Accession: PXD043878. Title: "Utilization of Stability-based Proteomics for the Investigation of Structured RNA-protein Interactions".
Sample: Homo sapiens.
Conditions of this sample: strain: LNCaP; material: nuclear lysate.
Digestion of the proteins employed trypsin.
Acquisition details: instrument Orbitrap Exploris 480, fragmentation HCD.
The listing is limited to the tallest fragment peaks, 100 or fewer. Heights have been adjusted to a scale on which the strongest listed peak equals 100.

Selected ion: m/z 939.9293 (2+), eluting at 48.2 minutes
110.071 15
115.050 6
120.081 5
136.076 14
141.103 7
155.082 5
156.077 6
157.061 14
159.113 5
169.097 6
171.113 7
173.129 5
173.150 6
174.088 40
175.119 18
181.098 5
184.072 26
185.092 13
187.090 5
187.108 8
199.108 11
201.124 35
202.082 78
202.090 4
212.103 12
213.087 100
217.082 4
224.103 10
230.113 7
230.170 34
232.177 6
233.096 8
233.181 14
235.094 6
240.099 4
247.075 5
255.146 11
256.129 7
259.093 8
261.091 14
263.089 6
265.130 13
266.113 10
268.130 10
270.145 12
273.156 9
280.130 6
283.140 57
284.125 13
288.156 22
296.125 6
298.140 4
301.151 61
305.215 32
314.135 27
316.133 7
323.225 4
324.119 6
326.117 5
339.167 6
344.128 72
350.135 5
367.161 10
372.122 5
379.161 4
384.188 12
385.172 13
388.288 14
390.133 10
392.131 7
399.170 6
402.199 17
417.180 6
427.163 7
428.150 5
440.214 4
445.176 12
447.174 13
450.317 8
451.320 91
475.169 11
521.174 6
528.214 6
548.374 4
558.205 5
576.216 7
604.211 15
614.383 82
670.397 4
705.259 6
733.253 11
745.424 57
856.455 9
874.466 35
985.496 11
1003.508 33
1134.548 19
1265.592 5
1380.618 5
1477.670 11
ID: NSVTPDMMEEMYK[+304.2071] (0.99)
Error: -5.0 ppm
Matched intensity: 75%
Bonds covered: 11 of 12
Protein: Large ribosomal subunit protein uL18 (RPL5, P46777)
Observed mass: 1877.844 Da
Order taken from the database: N1-S2
Peak labels: 136.08 immonium Y, 159.11 internal SV-CO, 169.10 internal SV-H2O, 171.11 internal TP-CO, 173.13 internal VT-CO, 174.09 a2, 181.10 internal TP-H2O, 184.07 b2-H2O, 185.09 internal PD-CO, 187.11 internal SV, 199.11 internal TP, 201.12 internal VT, 202.08 b2, 213.09 internal PD, 233.10 internal ME-CO, 235.09 internal MM-CO, 247.08 internal DM, 259.09 internal EE, 261.09 internal ME, 263.09 internal MM, 270.15 internal SVT-H2O, 273.16 a3, 283.14 b3-H2O, 284.13 b3-NH3, 288.16 internal SVT, 296.13 internal TPD-H2O, 301.15 b3, 305.22 cleaved tag, 314.14 internal TPD, 344.13 internal PDM, 372.12 internal MEE-H2O, 384.19 b4-H2O, 385.17 b4-NH3, 390.13 internal MEE, 392.13 internal MME, 402.20 b4, 445.18 internal TPDM, 451.32 y1, 475.17 internal PDMM, 521.17 internal MMEE, 604.21 internal PDMME, 614.38 y2, 733.25 internal PDMMEE, 745.42 y3, 856.46 y4-H2O, 874.47 y4, 985.50 y5-H2O, 1003.51 y5, 1134.55 y6, 1265.59 y7, 1380.62 y8, 1477.67 y9